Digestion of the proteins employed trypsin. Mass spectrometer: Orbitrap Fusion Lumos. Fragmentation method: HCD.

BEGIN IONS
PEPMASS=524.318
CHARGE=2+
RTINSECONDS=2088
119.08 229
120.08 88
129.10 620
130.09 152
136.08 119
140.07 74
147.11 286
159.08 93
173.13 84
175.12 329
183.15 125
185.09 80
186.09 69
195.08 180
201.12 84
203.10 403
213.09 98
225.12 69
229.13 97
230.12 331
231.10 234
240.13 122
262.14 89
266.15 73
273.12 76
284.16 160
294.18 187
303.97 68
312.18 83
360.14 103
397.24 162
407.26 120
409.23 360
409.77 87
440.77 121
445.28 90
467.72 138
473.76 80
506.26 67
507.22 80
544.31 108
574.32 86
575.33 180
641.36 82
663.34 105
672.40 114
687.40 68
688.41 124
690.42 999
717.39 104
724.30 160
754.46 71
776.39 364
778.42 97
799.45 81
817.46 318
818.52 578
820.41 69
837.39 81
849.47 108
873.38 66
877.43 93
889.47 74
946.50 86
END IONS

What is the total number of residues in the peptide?
Its length is 9 residues.

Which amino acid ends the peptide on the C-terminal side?
K, that is, lysine.

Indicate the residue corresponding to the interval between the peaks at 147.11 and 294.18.
Measured gap 147.07 versus residue mass 147.07: a match to phenylalanine (F).

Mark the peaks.
690.42 y6, 129.10 y1-H2O, 818.52 y7, 230.12 b2, 147.11 y1, 294.18 y2, 284.16 int PSV, 130.09 y1-NH3, 407.26 y3, 672.40 y6-H2O, 213.09 b2-NH3, 120.08 immonium F, 409.77 y7^2, 312.18 b6-H2O^2, 641.36 b6, 266.15 int PSV-H2O, 754.46 b7

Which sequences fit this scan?
* TQKPSVLFK | 98%

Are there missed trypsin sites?
None.

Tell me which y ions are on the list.
y1, y2, y3, y6 and y7.

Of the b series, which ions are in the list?
b2, b6 and b7.

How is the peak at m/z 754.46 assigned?
Ion b7 is the peak at m/z 754.46: the first 7 residues (TQKPSVL), charge 1+.